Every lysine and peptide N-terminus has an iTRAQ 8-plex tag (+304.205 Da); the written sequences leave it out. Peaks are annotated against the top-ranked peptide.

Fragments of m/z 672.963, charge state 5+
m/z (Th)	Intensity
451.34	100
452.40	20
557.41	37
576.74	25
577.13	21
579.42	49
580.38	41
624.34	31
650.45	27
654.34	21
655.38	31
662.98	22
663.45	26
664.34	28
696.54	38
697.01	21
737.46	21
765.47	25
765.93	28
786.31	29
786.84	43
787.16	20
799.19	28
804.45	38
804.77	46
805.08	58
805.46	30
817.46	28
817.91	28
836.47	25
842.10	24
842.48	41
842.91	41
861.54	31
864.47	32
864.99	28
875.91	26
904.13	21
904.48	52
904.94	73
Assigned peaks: y1 = 451.34; y2 = 579.42; y3 = 650.45; y5 = 836.47; y13++ = 817.46; b3 = 624.34; b4 = 737.46; b10++ = 864.47; b11-H2O++ = 904.13; y1 isotope = 452.40
Rank 1: N(+0.98)GFIQSLKDDPSQSAN(+0.98)VLGEAQK
Probability: 35%
Other contenders: N(+0.98)GFIQSLKDDPSQSANVLGEAQK selected as M+1 (confidence 25%); N(+0.98)GFIQSLKDDPSQ(+0.98)SANVLGEAQK (confidence 20%); N(+0.98)GFIQ(+0.98)SLKDDPSQSANVLGEAQK (confidence 5%)
Source protein: Immunoglobulin G-binding protein A (spa, P38507)
Species: Staphylococcus aureus
Precursor neutral mass: 3359.779 Da

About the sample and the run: The sample was prepared from Mus musculus. Experimental condition: strain: Ht22; material: cells; extract: PI3K p85 immunoprecipitate; mixed channels: astrocyte conditioned media x3, cell-free media x3, blocking-peptide negative control. Digestion enzyme: trypsin. Recorded with CID fragmentation (instrument: Orbitrap Fusion). The fragment scans are low resolution (about ±0.5 m/z).